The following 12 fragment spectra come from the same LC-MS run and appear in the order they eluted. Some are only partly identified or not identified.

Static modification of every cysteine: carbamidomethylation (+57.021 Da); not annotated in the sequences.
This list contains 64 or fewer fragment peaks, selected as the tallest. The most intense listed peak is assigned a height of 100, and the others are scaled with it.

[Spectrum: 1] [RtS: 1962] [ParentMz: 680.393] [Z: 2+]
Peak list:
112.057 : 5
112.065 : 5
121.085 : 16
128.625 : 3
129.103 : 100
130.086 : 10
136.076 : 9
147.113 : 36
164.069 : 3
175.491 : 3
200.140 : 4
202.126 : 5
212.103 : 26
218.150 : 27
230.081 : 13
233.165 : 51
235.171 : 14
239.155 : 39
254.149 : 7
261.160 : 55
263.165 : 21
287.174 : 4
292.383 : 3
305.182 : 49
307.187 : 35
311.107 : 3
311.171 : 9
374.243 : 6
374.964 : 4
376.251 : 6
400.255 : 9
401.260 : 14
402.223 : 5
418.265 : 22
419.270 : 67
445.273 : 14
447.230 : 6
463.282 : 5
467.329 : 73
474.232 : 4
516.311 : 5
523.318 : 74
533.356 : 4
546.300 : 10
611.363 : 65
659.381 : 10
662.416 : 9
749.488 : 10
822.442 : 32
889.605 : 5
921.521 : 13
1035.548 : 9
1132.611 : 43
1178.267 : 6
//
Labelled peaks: 447.23 [y4], 546.30 [y5 +V], 659.38 [y6 +I], 822.44 [y7 +Y], 921.52 [y8 +V], 1035.55 [y9 +N], 1132.61 [y10 +P], 136.08 [imm(Y)]
Assignment: VKPNVYIVNTGR
Estimated probability: 0.90
Backbone bonds with an ion: 7 of 11
Protein match: Glycerate dehydrogenase (hprA, S5ZVB5)
Observed mass: 1358.771 Da

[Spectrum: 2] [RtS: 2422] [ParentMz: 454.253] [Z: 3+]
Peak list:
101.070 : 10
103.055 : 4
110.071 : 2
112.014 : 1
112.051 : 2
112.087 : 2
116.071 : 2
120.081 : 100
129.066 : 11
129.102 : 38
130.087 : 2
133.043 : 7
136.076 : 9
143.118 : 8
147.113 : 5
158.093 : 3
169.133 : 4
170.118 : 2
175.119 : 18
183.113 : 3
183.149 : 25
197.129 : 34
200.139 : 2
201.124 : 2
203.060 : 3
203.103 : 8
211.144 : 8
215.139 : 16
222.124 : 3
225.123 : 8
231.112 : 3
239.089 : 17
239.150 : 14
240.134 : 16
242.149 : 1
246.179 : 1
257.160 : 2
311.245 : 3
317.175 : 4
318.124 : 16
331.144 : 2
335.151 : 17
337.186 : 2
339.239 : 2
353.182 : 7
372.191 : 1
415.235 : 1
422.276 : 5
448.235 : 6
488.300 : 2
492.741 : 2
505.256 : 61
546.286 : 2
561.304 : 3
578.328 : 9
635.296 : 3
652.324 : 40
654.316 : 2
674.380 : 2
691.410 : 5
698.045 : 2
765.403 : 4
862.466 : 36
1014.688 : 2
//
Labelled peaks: 175.12 [y1 +R], 335.15 [y2 +C], 448.24 [y3 +I], 505.26 [y4 +G], 652.32 [y5 +F], 765.40 [y6 +I], 862.47 [y7 +P], 158.09 [y1-NH3], 318.12 [y2-NH3], 635.30 [y5-NH3], 225.12 [b2-H2O], 353.18 [b3-H2O], 578.33 [b5-H2O], 691.41 [b6-H2O], 215.14 [a2], 183.15 [int PI-CO], 211.14 [int PI], 242.15 [int IQ], 257.16 [int QK], 331.14 [int GIC], 339.24 [int KPI], 415.24 [int PIFG], 101.07 [imm(Q)], 112.09 [imm(R-NH3)], 120.08 [imm(F)], 133.04 [imm(C(cam))]
Assignment: EIQKPIFGICR
Estimated probability: 0.99
Backbone bonds with an ion: 7 of 10
Protein match: gamma-glutamyl-gamma-aminobutyrate hydrolase (TPE_1543, S6A055)
Observed mass: 1359.737 Da

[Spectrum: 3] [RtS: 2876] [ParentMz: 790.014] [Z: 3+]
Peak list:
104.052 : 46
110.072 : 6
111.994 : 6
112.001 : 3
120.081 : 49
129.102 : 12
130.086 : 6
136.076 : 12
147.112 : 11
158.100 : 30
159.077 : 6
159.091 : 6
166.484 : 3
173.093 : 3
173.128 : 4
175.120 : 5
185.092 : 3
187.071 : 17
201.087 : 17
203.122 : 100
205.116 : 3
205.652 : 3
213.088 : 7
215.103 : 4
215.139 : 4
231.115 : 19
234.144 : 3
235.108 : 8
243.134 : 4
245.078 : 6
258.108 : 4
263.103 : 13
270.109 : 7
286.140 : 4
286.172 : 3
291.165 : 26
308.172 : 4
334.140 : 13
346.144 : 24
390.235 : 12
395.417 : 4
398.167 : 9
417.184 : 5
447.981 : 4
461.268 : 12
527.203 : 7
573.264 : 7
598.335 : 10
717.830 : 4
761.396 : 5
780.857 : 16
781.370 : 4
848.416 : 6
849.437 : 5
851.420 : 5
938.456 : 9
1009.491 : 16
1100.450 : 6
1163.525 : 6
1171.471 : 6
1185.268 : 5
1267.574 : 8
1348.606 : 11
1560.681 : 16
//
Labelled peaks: 147.11 [y1 +K], 234.14 [y2 +S], 291.17 [y3 +G], 390.24 [y4 +V], 461.27 [y5 +A], 598.34 [y6 +H], 761.40 [y7 +Y], 848.42 [y8 +S], 1163.53 [y10 +EW], 1348.61 [y12 +GQ], 1560.68 [y14 +PD], 780.86 [y14^2+], 231.12 [b2 +MV], 346.14 [b3 +D], 417.18 [b4 +A], 129.10 [y1-H2O], 130.09 [y1-NH3], 573.26 [y10-H2O^2+], 203.12 [a2], 159.08 [int DA-CO], 185.09 [int PD-CO], 187.07 [int DA], 213.09 [int PD], 215.10 [int VD], 235.11 [int FD-CO], 245.08 [int DE], 258.11 [int QE], 263.10 [int FD], 270.11 [int PDG], 286.14 [int VDA], 308.17 [int HAV], 334.14 [int DAF], 398.17 [int PDGQ], 104.05 [imm(M)], 110.07 [imm(H)], 120.08 [imm(F)], 136.08 [imm(Y)], 159.09 [imm(W)]
Assignment: MVDAFDEPDGQEWSYHAVGSK
Estimated probability: 0.99
Backbone bonds with an ion: 14 of 20
Protein match: Flagellar filament outer layer protein FlaA (TPE_2527, S6A958)
Observed mass: 2367.020 Da
Further peaks fit a co-eluting peptide: AEIEEASSFLAEER [z=2] - 175.12 [y1], 201.09 [b2], 851.42 [y7], 938.46 [y8], 1009.49 [y9], 1267.57 [y11]

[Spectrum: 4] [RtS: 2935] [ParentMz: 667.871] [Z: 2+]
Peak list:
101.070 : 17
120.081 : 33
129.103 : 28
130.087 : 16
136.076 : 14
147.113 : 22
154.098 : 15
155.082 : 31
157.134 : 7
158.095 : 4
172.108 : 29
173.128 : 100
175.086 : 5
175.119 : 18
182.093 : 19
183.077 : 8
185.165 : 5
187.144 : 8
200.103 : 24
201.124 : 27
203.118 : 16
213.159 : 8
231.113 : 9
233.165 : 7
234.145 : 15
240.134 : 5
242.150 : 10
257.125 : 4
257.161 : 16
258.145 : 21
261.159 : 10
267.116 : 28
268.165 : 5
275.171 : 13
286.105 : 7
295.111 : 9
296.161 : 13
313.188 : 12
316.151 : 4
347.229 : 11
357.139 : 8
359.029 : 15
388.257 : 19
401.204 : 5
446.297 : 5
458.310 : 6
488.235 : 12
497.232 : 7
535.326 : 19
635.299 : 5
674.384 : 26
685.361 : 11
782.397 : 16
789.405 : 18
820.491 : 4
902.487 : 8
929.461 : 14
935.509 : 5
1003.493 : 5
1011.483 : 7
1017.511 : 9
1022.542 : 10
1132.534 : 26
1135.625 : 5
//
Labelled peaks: 147.11 [y1 +K], 275.17 [y2 +Q], 388.26 [y3 +L], 535.33 [y4 +F], 820.49 [y7 +TAL], 935.51 [y8 +D], 1022.54 [y9 +S], 1135.63 [y10 +L], 200.10 [b2 +QA], 313.19 [b3 +L], 129.10 [y1-H2O], 130.09 [y1-NH3], 257.16 [y2-H2O], 258.15 [y2-NH3], 182.09 [b2-H2O], 183.08 [b2-NH3], 296.16 [b3-NH3], 497.23 [b5-H2O], 782.40 [b8-H2O], 929.46 [b9-H2O], 101.07 [a1], 172.11 [a2], 401.20 [int DTAL], 120.08 [imm(F)]
Assignment: QALSDTALFLQK
Estimated probability: 0.99
Backbone bonds with an ion: 8 of 11
Protein match: Uncharacterized protein (TPE_1131, S5ZM22)
Observed mass: 1333.727 Da
Further peaks fit a co-eluting peptide: SLDDLDSEGIIR [z=2] - 175.12 [y1], 201.12 [b2], 316.15 [b3], 458.31 [y4], 674.38 [y6], 789.41 [y7]

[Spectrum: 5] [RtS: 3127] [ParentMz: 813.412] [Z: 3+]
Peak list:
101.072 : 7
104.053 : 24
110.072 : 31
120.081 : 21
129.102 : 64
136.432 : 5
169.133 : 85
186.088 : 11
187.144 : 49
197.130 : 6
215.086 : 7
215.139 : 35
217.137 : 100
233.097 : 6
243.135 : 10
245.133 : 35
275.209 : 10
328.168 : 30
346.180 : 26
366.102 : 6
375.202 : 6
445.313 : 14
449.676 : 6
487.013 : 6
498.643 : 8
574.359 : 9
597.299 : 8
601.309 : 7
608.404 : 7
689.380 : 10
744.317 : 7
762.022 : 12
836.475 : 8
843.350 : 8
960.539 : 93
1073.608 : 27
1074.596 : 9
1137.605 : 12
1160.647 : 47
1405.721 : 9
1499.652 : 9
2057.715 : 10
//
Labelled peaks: 275.21 [y2 +KK], 445.31 [y4 +GL], 574.36 [y5 +E], 689.38 [y6 +D], 960.54 [y9 +GTI], 1073.61 [y10 +I], 1160.65 [y11 +S], 1405.72 [y13 +NM], 245.13 [b2 +IM], 346.18 [b3 +T], 129.10 [y1-H2O], 328.17 [b3-H2O], 217.14 [a2], 186.09 [int AN], 187.14 [int TI-CO], 197.13 [int TI-H2O], 215.09 [int MT-H2O], 215.14 [int TI], 233.10 [int MT], 243.14 [int IE], 104.05 [imm(M)]
Assignment: IMTIETADSANMSIGTIDEGLKK
Estimated probability: 0.90
Backbone bonds with an ion: 10 of 22
Protein match: Flagellin (TPE_2205, S6A8Z3)
Observed mass: 2437.214 Da

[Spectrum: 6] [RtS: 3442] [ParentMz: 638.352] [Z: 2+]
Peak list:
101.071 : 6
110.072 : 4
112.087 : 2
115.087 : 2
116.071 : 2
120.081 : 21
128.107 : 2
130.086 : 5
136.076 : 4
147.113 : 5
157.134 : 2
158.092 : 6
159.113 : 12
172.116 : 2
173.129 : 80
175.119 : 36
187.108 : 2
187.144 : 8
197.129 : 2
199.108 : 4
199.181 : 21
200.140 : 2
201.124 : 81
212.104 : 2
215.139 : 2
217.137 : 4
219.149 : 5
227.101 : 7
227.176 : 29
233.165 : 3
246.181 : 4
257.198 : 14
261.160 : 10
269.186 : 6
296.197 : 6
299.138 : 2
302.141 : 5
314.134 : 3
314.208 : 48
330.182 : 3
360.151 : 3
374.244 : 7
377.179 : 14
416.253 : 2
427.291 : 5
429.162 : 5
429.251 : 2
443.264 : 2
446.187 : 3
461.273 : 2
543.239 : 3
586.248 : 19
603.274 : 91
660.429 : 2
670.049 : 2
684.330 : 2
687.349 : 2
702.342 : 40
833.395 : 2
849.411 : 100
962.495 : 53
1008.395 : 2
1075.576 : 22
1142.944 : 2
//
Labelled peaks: 175.12 [y1 +R], 377.18 [y3 +SD], 603.27 [y5 +PE], 302.14 [y5^2+], 702.34 [y6 +V], 849.41 [y7 +F], 962.50 [y8 +L], 1075.58 [y9 +L], 201.12 [b2 +SI], 314.21 [b3 +L], 427.29 [b4 +L], 158.09 [y1-NH3], 360.15 [y3-NH3], 586.25 [y5-NH3], 684.33 [y6-H2O], 296.20 [b3-H2O], 173.13 [a2], 197.13 [int VP], 199.11 [int PE-CO], 199.18 [int IL-CO], 227.10 [int PE], 227.18 [int IL], 233.17 [int LF-CO], 261.16 [int LF], 314.13 [int PES], 374.24 [int LLF], 429.16 [int PESD], 112.09 [imm(R-NH3)], 120.08 [imm(F)]
Assignment: SILLFVPESDR
Estimated probability: 0.99
Backbone bonds with an ion: 7 of 10
Protein match: CpXC domain-containing protein (TPE_1205, S5ZU52)
Observed mass: 1274.689 Da

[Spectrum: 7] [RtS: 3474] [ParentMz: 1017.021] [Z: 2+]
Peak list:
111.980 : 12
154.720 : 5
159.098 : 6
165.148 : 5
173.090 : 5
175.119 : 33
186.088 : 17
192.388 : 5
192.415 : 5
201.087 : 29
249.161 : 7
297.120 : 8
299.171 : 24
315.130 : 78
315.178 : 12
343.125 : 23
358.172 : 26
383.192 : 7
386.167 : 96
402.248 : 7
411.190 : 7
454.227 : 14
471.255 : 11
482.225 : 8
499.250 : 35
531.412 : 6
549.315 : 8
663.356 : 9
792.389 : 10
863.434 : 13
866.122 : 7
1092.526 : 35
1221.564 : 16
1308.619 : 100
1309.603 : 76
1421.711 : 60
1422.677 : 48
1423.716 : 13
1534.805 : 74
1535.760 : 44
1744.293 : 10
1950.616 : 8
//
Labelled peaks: 175.12 [y1 +R], 402.25 [y3 +NI], 549.32 [y4 +F], 663.36 [y5 +N], 792.39 [y6 +E], 863.43 [y7 +A], 1092.53 [y9 +QT], 1221.56 [y10 +E], 1308.62 [y11 +S], 1421.71 [y12 +I], 1534.81 [y13 +L], 201.09 [b2 +AE], 315.13 [b3 +N], 386.17 [b4 +A], 499.25 [b5 +I], 297.12 [b3-H2O], 482.23 [b5-NH3], 173.09 [a2], 358.17 [a4], 471.26 [a5], 186.09 [int NA], 299.17 [int NAI]
Assignment: AENAILISEQTAENFNIR
Estimated probability: 0.99
Backbone bonds with an ion: 14 of 17
Protein match: ABC transporter permease (TPE_1912, S6A4E9)
Observed mass: 2032.027 Da

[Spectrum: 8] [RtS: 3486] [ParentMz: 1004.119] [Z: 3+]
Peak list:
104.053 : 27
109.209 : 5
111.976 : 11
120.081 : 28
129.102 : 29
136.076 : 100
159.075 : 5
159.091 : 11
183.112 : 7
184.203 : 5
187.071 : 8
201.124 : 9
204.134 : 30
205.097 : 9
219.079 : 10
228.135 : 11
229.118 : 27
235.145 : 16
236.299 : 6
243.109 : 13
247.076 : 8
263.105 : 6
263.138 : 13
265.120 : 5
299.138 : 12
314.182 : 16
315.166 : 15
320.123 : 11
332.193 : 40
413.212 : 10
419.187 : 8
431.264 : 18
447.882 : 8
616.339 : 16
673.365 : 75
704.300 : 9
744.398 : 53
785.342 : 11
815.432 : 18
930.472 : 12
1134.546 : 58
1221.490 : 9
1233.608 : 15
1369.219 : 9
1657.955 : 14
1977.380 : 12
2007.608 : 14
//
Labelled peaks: 204.13 [y2 +GK], 332.19 [y3 +Q], 431.26 [y4 +V], 616.34 [y7 +GGA], 673.37 [y8 +G], 744.40 [y9 +A], 815.43 [y10 +A], 930.47 [y11 +D], 1134.55 [y13 +GF], 1233.61 [y14 +V], 229.12 [b2 +ID], 129.10 [y1-H2O], 314.18 [y3-H2O], 315.17 [y3-NH3], 201.12 [a2], 159.08 [int DA-CO], 187.07 [int DA], 205.10 [int GF], 219.08 [int SM], 228.14 [int VQ], 235.15 [int YV-CO], 243.11 [int AGGG], 247.08 [int DM], 263.11 [int FD], 263.14 [int YV], 265.12 [int TY], 320.12 [int GFD], 104.05 [imm(M)], 120.08 [imm(F)], 136.08 [imm(Y)], 159.09 [imm(W)]
Assignment: IDMDSMNWNDKTYYVGFDAAGGGAVQGK
Estimated probability: 0.90
Backbone bonds with an ion: 11 of 27
Protein match: Galactose/glucose-binding lipoprotein (mglB, S5ZXP6)
Observed mass: 3009.335 Da

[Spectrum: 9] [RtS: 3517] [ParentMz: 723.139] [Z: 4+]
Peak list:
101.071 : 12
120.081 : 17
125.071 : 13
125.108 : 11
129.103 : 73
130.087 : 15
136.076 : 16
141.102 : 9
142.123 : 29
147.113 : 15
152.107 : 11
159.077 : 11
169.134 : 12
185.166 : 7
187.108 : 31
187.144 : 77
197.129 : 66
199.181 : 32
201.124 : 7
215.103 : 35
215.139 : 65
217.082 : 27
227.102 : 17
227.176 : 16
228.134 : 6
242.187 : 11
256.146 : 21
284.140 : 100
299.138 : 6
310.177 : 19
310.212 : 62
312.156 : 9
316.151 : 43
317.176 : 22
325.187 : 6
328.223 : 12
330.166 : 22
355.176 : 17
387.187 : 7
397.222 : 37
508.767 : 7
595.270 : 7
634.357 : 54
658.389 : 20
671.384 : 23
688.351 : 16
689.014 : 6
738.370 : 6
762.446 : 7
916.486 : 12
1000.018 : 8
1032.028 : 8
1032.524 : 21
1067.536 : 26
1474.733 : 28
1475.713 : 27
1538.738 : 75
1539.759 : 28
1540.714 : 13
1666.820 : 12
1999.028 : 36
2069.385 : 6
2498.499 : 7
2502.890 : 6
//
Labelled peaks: 147.11 [y1 +K], 310.18 [y2 +Y], 634.36 [y5 +PVQ], 762.45 [y6 +K], 1538.74 [y13], 1666.82 [y14 +K], 1032.03 [y17^2+ +PWI], 688.35 [y17^3+], 215.14 [b2 +LT], 328.22 [b3 +L], 129.10 [y1-H2O], 130.09 [y1-NH3], 1474.73 [y13-CH4SO], 197.13 [b2-H2O], 310.21 [b3-H2O], 187.14 [a2], 312.16 [int LTD-H2O], 316.15 [int TDV], 325.19 [int PVQ], 330.17 [int LTD], 355.18 [int APW], 387.19 [int TDVA], 397.22 [int PWI], 101.07 [imm(Q)], 136.08 [imm(Y)]
Assignment: LTLLTDVAPWIKPENM[Oxidation]ASMKPVQYK
Estimated probability: 0.55
Other candidates: LTLLTDVAPWIKPENMASM[Oxidation]KPVQYK [0.35]
Protein match: Peptidase S9 prolyl oligopeptidase active sitedomain-containing protein (TPE_2272, S6A4T1)
Observed mass: 2888.527 Da

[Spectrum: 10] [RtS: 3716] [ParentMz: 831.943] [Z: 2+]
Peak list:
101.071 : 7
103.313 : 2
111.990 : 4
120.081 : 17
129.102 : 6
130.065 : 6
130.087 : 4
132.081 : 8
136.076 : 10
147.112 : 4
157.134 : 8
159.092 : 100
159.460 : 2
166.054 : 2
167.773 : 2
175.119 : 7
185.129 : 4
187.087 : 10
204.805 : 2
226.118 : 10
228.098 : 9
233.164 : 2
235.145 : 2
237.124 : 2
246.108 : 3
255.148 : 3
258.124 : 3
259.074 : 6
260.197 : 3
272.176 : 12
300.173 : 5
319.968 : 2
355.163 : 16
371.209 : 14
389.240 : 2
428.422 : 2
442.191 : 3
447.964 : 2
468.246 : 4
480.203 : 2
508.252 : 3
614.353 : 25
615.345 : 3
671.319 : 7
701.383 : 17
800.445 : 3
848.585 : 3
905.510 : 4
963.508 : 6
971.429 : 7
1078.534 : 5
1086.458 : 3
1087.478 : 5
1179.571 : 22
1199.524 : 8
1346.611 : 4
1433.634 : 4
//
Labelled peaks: 147.11 [y1 +K], 260.20 [y2 +L], 389.24 [y3 +E], 614.35 [y5 +PQ], 701.38 [y6 +S], 800.45 [y7 +V], 963.51 [y8 +Y], 1078.53 [y9 +D], 1179.57 [y10 +T], 185.13 [b2 +LA], 371.21 [b3 +W], 129.10 [y1-H2O], 130.09 [y1-NH3], 157.13 [a2], 226.12 [int PQ], 258.12 [int AW], 272.18 [int WL-CO], 300.17 [int WL], 355.16 [int PQE], 442.19 [int SPQE], 468.25 [int PQEL], 101.07 [imm(Q)], 136.08 [imm(Y)], 159.09 [imm(W)]
Assignment: LAWLTDYVSPQELK
Estimated probability: 0.99
Backbone bonds with an ion: 11 of 13
Protein match: DNA polymerase III subunit gamma/tau (dnaX, S5ZSG9)
Observed mass: 1661.871 Da
Further peaks fit a co-eluting peptide: TGSAFLDNWYGFER [z=2] - 175.12 [y1], 246.11 [b3], 508.25 [y4], 671.32 [y5], 1086.46 [y8], 1346.61 [y10]

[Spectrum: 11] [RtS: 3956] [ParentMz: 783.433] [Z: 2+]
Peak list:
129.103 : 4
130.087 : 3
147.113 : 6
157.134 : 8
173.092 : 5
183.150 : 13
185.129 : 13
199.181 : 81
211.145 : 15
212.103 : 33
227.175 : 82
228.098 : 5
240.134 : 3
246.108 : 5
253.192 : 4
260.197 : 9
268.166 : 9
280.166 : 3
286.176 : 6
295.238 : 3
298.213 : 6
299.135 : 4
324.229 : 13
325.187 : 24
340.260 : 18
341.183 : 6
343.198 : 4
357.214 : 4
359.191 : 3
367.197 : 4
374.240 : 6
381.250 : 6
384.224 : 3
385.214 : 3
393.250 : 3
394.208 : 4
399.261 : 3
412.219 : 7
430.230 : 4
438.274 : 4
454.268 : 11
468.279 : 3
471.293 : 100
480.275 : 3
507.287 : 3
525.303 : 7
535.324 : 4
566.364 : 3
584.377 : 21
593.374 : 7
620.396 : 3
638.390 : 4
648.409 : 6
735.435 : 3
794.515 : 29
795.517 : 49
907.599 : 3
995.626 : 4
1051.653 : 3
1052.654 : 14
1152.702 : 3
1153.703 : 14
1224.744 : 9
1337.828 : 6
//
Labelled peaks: 147.11 [y1 +K], 129.10 [y1-H2O], 130.09 [y1-NH3], 268.17 [a3]
Assignment: [Gln->pyro-Glu]-QIAINAGLDGAVIAEK
Estimated probability: 0.60
Observed mass: 1564.851 Da
Further peaks fit a co-eluting peptide: LILATGSLPILPNIK [z=2] - 227.18 [b2], 260.20 [y2], 340.26 [b3], 374.24 [y3], 471.29 [y4], 584.38 [y5], 794.52 [y7], 907.60 [y8], 1051.65 [y10], 1152.70 [y11]

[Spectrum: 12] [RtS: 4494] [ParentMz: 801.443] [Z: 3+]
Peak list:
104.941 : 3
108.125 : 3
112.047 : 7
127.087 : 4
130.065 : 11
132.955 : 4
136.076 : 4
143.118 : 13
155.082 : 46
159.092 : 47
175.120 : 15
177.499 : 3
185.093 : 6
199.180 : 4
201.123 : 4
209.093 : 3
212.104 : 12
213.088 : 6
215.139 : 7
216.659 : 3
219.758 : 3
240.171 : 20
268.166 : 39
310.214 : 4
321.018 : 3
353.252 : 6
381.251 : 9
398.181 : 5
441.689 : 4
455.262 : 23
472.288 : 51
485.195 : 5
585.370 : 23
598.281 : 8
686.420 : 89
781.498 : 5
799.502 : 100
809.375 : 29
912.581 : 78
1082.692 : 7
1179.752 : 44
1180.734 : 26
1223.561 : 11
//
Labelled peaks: 175.12 [y1 +R], 472.29 [y4 +PSI], 585.37 [y5 +I], 686.42 [y6 +T], 799.50 [y7 +L], 912.58 [y8 +I], 1082.69 [y10 +GI], 1179.75 [y11 +P], 598.28 [b6], 809.38 [b8 +PN], 1223.56 [b11 +WVE], 455.26 [y4-NH3], 781.50 [y7-H2O], 127.09 [int PG-CO], 155.08 [int PG], 185.09 [int PS], 201.12 [int SI], 212.10 [int NP], 213.09 [int PD], 215.14 [int LT], 268.17 [int PGI], 381.25 [int PGII], 398.18 [int PNW], 485.20 [int PDASN], 159.09 [imm(W)]
Assignment: LPDASNPNWVEPGIILTIPSIR
Estimated probability: 0.90
Backbone bonds with an ion: 10 of 21
Protein match: Treponemal membrane protein (TPE_0312, S5ZXV9)
Observed mass: 2401.307 Da

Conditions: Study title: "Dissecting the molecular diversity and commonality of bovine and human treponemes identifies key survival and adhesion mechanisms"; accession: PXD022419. Recorded for this sample: organism: Treponema pedis; material: cell pellet. The enzyme used for digestion was trypsin. Instrument of acquisition: Q Exactive.